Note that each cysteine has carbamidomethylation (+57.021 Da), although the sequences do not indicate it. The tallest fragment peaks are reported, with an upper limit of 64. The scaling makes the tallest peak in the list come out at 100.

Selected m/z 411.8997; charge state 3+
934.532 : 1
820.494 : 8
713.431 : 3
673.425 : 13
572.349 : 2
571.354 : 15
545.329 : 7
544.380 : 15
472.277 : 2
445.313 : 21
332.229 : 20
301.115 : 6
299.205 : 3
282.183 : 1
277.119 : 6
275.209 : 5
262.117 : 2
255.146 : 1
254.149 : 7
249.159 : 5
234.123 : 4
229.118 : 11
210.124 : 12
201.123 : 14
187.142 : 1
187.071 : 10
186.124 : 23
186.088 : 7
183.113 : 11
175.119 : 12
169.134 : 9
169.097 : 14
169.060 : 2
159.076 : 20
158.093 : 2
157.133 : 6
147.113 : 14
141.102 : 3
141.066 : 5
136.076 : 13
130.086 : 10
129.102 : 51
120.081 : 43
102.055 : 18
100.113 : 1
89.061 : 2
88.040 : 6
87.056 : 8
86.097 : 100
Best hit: LDANFEVLGKK (0.99)
PTMs: none
Molecular formula: C56H92N14O17
Monoisotopic mass: 1232.6765 Da
Precursor mass error: +0.6 ppm
Matched intensity: 77%
Bond coverage: 9 of 10
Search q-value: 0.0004
Protein match: isoleucine--tRNA ligase (LMXM_36_5620, E9ATZ6)
Species: Leishmania mexicana
Measured neutral mass: 1232.677 Da
Residues whose order the peaks leave open: L1-D2
Peak labels:
86.10	immonium L/I
87.06	immonium N
88.04	immonium D
102.06	immonium E
120.08	immonium F
129.10	y1-H2O
130.09	y1-NH3
147.11	y1
158.09	int(AN-CO)
159.08	int(DA-CO)
186.09	int(AN)
186.12	int(GK)
187.07	int(DA)
201.12	a2
229.12	b2
234.12	int(NF-CO)
262.12	int(NF)
275.21	y2
277.12	int(FE)
299.21	int(LGK)
301.12	int(DAN)
332.23	y3
445.31	y4
544.38	y5
673.43	y6
820.49	y7
934.53	y8

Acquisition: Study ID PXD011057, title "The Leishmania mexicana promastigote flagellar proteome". In terms of species, the sample is from Leishmania mexicana MHOM/GT/2001/U1103. Calcium shock and shearing, sucrose gradient centrifugation, 1% octylglucoside soluble/insoluble split; SDS-PAGE lanes cut into eight gel slices, TCEP/iodoacetamide, PNGase F deglycosylation, trypsin digestion, C18 desalting; Ultimate 3000 RSLCnano coupled to Q Exactive Orbitrap. Recorded for this sample: run type: fraction series; time: promastigote stage; material: deflagellated cell bodies; extract: detergent-soluble (1% octylglucoside supernatant); fraction: gel slice 3. The peptides result from digestion with trypsin. Spectrometer: Q Exactive.